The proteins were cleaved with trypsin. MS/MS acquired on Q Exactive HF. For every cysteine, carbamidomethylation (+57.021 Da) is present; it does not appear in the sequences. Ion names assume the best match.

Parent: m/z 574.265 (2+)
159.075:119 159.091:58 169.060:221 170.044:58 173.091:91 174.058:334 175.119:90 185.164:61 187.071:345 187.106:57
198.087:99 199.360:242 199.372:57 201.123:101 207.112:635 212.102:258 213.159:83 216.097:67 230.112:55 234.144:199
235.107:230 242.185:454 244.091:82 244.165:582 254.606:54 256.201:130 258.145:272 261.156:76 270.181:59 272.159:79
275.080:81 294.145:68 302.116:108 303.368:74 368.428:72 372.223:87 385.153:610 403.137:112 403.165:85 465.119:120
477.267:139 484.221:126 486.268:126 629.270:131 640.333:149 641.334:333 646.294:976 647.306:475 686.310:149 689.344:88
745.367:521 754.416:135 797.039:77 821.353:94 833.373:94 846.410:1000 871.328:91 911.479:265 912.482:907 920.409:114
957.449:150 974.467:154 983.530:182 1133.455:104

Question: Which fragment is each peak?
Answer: 244.17 y2 +PK, 372.22 y3 +Q, 486.27 y4 +N, 646.29 y5 +C, 745.37 y6 +V, 846.41 y7 +T, 974.47 y8 +Q, 174.06 b1 +[Acetyl]-M, 302.12 b2 +Q, 403.17 b3 +T, 629.27 y5-NH3, 957.45 y8-NH3, 385.15 b3-H2O, 484.22 b4-H2O, 403.14 internal CNQ

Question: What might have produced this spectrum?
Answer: [Acetyl]-MQTVCNQPK (confidence 0.99)